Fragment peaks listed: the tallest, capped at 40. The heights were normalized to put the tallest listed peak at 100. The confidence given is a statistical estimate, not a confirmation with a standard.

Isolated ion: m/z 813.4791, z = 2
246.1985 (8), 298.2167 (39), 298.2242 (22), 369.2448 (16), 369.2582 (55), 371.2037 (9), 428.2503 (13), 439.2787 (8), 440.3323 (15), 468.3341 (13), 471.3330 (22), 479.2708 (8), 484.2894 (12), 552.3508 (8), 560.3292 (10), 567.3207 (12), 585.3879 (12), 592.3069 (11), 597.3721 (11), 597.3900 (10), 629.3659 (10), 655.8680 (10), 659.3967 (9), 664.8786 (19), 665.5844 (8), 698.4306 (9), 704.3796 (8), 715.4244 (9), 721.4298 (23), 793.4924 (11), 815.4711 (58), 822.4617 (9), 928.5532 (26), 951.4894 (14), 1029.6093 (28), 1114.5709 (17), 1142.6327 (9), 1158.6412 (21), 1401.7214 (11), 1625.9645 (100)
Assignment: ALLAVETLTENPKVK
Posterior probability: 0.99
Calculated mass: 1624.9400 Da
Mass error: +2.3 ppm
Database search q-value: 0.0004
Termini: one end was not made by the enzyme
Fragment annotation:
ion	m/z
precursor	1625.9645
y7	815.4711
b3	298.2167
y9	1029.6093
y8	928.5532
y13^2	721.4298
y4	471.3330
y10	1158.6412
y12^2	664.8786
b4	369.2448
y5	585.3879
b6	597.3721
b8-H2O	793.4924
y11^2	629.3659
y12-H2O^2	655.8680

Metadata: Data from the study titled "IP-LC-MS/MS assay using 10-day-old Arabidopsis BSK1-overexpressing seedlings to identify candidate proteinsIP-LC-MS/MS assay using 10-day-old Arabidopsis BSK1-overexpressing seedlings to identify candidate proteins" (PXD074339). The sample originates from Arabidopsis thaliana. The study seeks proteins that interact with the kinase BSK1 in Arabidopsis. The proteins were cleaved with trypsin. Data were collected with CID fragmentation on timsTOF Pro.